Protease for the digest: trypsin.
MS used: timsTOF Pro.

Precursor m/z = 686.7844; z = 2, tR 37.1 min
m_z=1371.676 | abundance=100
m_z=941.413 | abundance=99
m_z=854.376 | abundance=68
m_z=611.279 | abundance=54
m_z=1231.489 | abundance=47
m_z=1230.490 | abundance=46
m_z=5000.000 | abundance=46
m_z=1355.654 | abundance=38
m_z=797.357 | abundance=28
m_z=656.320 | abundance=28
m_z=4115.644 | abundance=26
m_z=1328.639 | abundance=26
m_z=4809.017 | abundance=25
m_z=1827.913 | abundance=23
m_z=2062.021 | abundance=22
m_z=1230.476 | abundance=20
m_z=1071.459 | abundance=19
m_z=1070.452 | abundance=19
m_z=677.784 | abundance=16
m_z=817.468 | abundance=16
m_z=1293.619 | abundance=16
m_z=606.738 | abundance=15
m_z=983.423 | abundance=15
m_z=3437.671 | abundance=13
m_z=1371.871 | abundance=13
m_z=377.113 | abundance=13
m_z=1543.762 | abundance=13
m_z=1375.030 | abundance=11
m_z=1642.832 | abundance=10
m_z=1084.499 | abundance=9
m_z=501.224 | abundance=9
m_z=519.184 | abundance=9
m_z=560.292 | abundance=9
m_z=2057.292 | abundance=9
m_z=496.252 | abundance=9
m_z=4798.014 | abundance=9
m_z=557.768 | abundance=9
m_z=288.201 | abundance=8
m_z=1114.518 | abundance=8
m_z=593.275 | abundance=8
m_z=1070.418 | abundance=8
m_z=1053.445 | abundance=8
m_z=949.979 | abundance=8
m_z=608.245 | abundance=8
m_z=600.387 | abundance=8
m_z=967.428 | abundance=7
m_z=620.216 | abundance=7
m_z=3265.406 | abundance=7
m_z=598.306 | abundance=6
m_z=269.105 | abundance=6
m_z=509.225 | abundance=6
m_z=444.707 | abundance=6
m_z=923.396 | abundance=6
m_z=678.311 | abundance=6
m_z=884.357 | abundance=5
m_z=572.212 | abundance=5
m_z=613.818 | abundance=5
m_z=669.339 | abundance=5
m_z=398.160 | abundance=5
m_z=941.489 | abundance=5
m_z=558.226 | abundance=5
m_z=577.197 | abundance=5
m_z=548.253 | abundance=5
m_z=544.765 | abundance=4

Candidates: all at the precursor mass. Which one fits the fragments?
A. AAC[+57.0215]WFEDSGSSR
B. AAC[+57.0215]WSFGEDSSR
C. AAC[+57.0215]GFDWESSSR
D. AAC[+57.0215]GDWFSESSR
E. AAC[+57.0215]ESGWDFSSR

Answer: E
For the b and y ions, the match counts are 3 for A, 4 for B, 2 for C, 2 for D and 8 for E.

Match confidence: 0.99
What each peak is: {"377.11": "internal C[+57.0215]ES", "496.25": "y(4)", "519.18": "b(5)", "593.28": "y(5)-H2O", "606.74": "y(10)-H2O++", "611.28": "y(5)", "677.78": "p-H2O++", "797.36": "y(6)", "854.38": "y(7)", "923.40": "y(8)-H2O", "941.41": "y(8)", "1070.45": "y(9)", "1071.46": "y(9) M+1", "1230.49": "y(10)", "1231.49": "y(10) M+1"}